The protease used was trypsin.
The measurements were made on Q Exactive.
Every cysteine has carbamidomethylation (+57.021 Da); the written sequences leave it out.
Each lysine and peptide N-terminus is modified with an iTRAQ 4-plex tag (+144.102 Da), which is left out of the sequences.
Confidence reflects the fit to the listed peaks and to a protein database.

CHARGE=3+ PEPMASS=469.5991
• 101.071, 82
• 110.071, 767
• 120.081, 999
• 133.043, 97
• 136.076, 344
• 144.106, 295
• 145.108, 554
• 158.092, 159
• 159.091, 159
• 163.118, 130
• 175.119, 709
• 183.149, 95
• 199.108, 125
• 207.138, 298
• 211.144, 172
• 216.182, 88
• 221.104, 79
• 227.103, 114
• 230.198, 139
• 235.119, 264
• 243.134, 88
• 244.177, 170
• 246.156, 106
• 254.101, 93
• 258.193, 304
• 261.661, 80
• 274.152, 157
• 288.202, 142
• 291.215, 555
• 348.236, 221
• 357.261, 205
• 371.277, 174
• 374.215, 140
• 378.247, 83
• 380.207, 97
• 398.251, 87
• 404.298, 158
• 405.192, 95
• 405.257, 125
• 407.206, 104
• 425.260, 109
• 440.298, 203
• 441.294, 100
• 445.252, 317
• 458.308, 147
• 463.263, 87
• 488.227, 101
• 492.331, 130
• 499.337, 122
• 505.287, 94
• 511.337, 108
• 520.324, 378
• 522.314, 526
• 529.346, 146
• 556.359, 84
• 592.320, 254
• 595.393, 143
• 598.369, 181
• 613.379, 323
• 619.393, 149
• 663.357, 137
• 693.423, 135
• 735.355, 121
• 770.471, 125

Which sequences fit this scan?
- LLSASQAFAAQR, 99%

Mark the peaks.
101.071 imm. Q | 120.081 imm. F | 145.108 cleaved tag | 158.092 y(1)-NH3 | 175.119 y(1) | 230.198 a(1) | 258.193 b(1) | 371.277 b(2) | 374.215 y(3) | 440.298 b(3)-H2O | 445.252 y(4) | 458.308 b(3) | 511.337 b(4)-H2O | 529.346 b(4) | 592.320 y(5) | 598.369 b(5)-H2O | 663.357 y(6)

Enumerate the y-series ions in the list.
y1, y3, y4, y5 and y6.

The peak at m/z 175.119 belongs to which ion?
Ion: y(1). m/z: 175.119. Corresponds to the last residue (R), charge 1+.

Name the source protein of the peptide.
1-acyl-sn-glycerol-3-phosphate acyltransferase epsilon (Agpat5, Q9D1E8), residues 184 to 195.